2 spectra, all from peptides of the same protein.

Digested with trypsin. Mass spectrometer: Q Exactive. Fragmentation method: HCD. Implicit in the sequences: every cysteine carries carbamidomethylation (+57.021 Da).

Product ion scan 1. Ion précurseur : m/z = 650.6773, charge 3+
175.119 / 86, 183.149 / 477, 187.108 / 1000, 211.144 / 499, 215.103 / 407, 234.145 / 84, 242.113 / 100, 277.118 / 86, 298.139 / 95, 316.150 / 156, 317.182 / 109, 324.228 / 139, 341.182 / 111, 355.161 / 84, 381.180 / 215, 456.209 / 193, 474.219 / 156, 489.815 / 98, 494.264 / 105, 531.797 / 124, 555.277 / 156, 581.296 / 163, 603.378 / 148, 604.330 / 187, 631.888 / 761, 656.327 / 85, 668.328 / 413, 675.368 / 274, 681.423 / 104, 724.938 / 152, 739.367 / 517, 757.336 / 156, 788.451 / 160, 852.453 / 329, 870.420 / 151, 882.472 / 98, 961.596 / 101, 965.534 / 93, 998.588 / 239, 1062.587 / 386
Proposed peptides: {"DVTGTVDSIPLIASSIM[Oxidation]SK": 0.99}
Peak labels:
- internal IP-CO, 183.149
- a2, 187.108
- internal IP, 211.144
- b2, 215.103
- y2, 234.145
- b3-H2O, 298.139
- b3, 316.150
- y3-CH4SO, 317.182
- internal IPL, 324.228
- b4-H2O, 355.161
- y3, 381.180
- b5-H2O, 456.209
- b5, 474.219
- y4, 494.264
- y10++, 531.797
- b6-H2O, 555.277
- y5, 581.296
- y6-CH4SO, 604.330
- y6, 668.328
- y7-CH4SO, 675.368
- y7, 739.367
- b8-H2O, 757.336
- y8-CH4SO, 788.451
- y8, 852.453
- b9-H2O, 870.420
- y9, 965.534
- y10-CH4SO, 998.588
- y10, 1062.587

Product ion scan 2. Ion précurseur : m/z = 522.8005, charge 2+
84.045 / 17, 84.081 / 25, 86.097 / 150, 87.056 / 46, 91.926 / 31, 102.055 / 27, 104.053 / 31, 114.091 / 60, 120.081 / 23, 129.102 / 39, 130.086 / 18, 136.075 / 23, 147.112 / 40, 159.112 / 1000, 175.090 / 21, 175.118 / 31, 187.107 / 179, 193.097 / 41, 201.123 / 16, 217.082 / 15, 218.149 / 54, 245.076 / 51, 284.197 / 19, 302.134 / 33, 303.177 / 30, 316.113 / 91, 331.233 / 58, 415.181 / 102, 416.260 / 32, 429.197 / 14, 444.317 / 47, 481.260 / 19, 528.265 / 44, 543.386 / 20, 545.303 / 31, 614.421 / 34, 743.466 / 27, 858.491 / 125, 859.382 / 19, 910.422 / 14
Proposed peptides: {"SVDEAVILAK": 0.99}
Peak labels:
- imm E-H2O, 84.045
- imm K-NH3, 84.081
- imm L/I, 86.097
- imm E, 102.055
- y1-H2O, 129.102
- y1-NH3, 130.086
- y1, 147.112
- a2, 159.112
- b2, 187.107
- y2-NH3, 201.123
- internal DE-CO, 217.082
- y2, 218.149
- internal DE, 245.076
- internal AVI, 284.197
- b3, 302.134
- internal DEA, 316.113
- y3, 331.233
- internal VDEA, 415.181
- y4, 444.317
- y5, 543.386
- y6, 614.421
- y7, 743.466
- y8, 858.491
Further peaks fit a co-eluting peptide: LSHQSLEDLELGAR [z=3] - y1 175.118, y3 303.177, y4 416.260, y5 545.303, b8 910.422

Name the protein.
Pyrimidine-nucleoside phosphorylase (Cthe_0678, A3DD84, Acetivibrio thermocellus).

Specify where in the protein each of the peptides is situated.
DVTGTVDSIPLIASSIMSK (169-187), SVDEAVILAK (210-219).

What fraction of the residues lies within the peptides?
That is 29 of 433 residues, so 7%.